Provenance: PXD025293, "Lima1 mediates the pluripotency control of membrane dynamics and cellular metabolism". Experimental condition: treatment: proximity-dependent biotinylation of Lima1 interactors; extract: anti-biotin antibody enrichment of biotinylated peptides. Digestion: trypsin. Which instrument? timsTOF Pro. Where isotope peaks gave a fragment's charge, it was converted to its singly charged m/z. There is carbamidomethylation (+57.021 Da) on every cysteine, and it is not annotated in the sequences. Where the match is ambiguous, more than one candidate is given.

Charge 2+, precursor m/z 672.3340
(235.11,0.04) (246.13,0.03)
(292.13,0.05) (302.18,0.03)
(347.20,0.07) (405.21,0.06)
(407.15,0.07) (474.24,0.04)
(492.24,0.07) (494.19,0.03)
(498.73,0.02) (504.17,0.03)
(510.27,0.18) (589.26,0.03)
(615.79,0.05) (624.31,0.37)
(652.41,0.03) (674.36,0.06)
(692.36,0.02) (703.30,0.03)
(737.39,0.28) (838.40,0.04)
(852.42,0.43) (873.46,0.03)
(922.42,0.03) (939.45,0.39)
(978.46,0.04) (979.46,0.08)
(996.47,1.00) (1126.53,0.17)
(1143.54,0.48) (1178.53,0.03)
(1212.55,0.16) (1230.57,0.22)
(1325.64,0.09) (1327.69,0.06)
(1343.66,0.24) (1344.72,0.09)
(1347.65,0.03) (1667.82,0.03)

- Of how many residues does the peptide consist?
  The peptide has 12 residues.

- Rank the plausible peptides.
  LSFGSDLNYATR (0.99)

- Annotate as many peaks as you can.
  SF internal: 235.11
SFG internal: 292.13
y3: 347.20
b4: 405.21
FGSD internal: 407.15
b5-H2O: 474.24
b5: 492.24
y9(2+): 498.73
y4: 510.27
b6-H2O: 589.26
y11(2+): 615.79
y5: 624.31
y6: 737.39
y7: 852.42
y8-NH3: 922.42
y8: 939.45
y9-H2O: 978.46
b9-H2O: 979.46
y9: 996.47
y10: 1143.54
y11-H2O: 1212.55
y11: 1230.57
precursor: 1343.66

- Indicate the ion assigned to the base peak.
  Identity of m/z 996.47: y9 - the last 9 residues (GSDLNYATR), charge 1+.

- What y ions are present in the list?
  y3, y4, y5, y6, y7, y8, y9, y10 and y11.

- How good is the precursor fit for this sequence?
  Error in ppm: +1.3 (calculated m/z 672.3331).

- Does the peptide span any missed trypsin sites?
  None were missed.